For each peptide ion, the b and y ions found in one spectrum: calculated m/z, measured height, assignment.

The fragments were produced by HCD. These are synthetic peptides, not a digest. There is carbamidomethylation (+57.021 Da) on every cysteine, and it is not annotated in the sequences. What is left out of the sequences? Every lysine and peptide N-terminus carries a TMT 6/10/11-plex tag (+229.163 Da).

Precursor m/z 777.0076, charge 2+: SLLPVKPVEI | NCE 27
317.202 15 b1
430.286 26 b2
457.266 14 y4
505.826 5 y7++
543.370 100 b3
548.878 76 b6++
597.405 4 b7++
646.939 36 b8++
711.460 63 b9++
739.492 11 b5
814.524 13 y5
1010.645 86 y7
1096.749 11 b6
1123.729 10 y8
1236.813 7 y9

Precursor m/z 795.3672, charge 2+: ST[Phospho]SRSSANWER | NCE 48
175.119 100 y1
304.162 6 y2
317.202 14 b1
490.241 7 y3
546.763 3 y9++
604.284 8 y4
675.321 8 y5
762.353 9 y6
849.385 17 y7

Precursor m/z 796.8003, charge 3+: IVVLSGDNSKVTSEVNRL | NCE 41
132.102 4 y1
288.203 10 y2
343.254 100 b1
402.246 4 y3
442.323 88 b2
501.314 14 y4
541.391 58 b3
637.885 4 y9++
654.475 27 b4
681.401 4 y10++
717.389 9 y6
736.448 15 b10++
738.423 18 y11++
741.507 9 b5
785.982 8 b11++
818.437 18 y7
824.447 4 y13++
836.506 5 b12++
867.963 16 y14++
913.556 16 b7
917.505 12 y8
924.505 9 y15++
944.543 5 b14++
974.039 8 y16++
1023.573 10 y17++
1647.886 4 y13

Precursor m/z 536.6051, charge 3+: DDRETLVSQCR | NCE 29
175.119 14 y1
275.624 3 y4++
308.666 14 b3++
325.158 3 y5++
335.150 3 y2
345.197 51 b1
373.188 11 b4++
423.711 6 b5++
460.224 17 b2
463.208 4 y3
480.253 15 b6++
529.788 28 b7++
550.240 38 y4
573.304 13 b8++
574.796 44 y9++
632.309 100 y10++
637.333 23 b9++
649.309 25 y5
717.348 10 b10++
762.393 7 y6
863.440 7 y7
992.483 6 y8

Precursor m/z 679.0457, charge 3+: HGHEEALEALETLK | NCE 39
281.158 13 b3++
345.680 24 b4++
367.229 4 b1
376.276 38 y1
410.201 68 b5++
424.251 4 b2
445.720 100 b6++
489.360 17 y2
502.262 15 b7++
561.310 10 b3
566.783 24 b8++
590.407 21 y3
602.301 13 b9++
690.352 4 b4
719.450 17 y4
819.395 6 b5
832.534 7 y5
890.432 6 b6
903.571 4 y6
1003.516 1 b7
1032.614 1 y7
1132.558 2 b8

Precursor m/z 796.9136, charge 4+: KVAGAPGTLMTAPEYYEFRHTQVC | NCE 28
179.048 29 y1
278.117 20 y2
343.752 4 b2++
379.270 5 b3++
406.175 4 y3
407.781 3 b4++
443.300 28 b5++
474.229 3 y7++
491.826 3 b6++
507.223 6 y4
520.337 5 b7++
570.861 53 b8++
627.403 100 b9++
644.282 7 y5
692.923 51 b10++
701.814 8 y10++
743.447 53 b11++
767.354 4 y19+++
778.965 66 b12++
800.383 11 y6
814.862 58 y12++
847.791 10 b19+++
850.380 8 y13++
885.592 11 b5
892.013 16 b14++
893.477 13 b20+++
900.904 5 y14++
927.160 9 b21+++
947.452 9 y7
969.846 10 b22+++
973.545 5 b15++
1002.869 6 b23+++
1076.494 10 y8
1150.527 6 y19++
1239.557 12 y9
1628.716 12 y12

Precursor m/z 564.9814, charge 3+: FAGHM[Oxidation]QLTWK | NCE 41
321.682 68 b4++
376.276 57 y1
377.239 10 b1
395.199 22 b5++
448.276 18 b2
459.229 8 b6++
505.297 100 b3
526.294 2 y6++
562.355 43 y2
642.356 35 b4
663.403 47 y3
776.487 17 y4
789.392 2 b5
904.545 5 y5
917.450 4 b6

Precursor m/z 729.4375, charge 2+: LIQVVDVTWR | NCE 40
175.119 53 y1
343.254 87 b1
361.198 11 y2
456.338 42 b2
462.246 10 y3
561.314 100 y4
584.397 55 b3
676.341 8 y5
683.465 33 b4
775.410 9 y6
782.534 12 b5
874.478 10 y7
897.561 46 b6
996.629 7 b7
1002.537 13 y8
1097.677 5 b8
1115.621 19 y9

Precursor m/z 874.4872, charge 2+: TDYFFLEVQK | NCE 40
331.218 16 b1
376.276 46 y1
446.245 100 b2
504.334 37 y2
603.403 30 y3
609.308 37 b3
732.445 21 y4
756.377 39 b4
845.529 14 y5
903.445 31 b5
992.598 11 y6
1016.529 14 b6
1139.666 5 y7
1145.572 23 b7
1244.640 6 b8
1302.729 4 y8
1372.699 2 b9
1417.756 1 y9

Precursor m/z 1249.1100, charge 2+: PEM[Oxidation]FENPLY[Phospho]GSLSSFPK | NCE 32
376.276 11 y1
456.266 15 b2
473.328 100 y2
603.301 6 b3
620.397 17 y3
707.429 14 y4
750.369 5 b4
794.461 14 y5
879.412 13 b5
907.545 5 y6
993.455 27 b6
1051.599 14 y8
1203.592 5 b8
1294.628 5 y9
1446.621 4 b9
1504.765 17 y11
1618.808 6 y12

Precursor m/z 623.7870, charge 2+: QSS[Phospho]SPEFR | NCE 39
175.119 78 y1
322.187 100 y2
358.229 31 b1
445.261 11 b2
548.283 18 y4
635.315 15 y5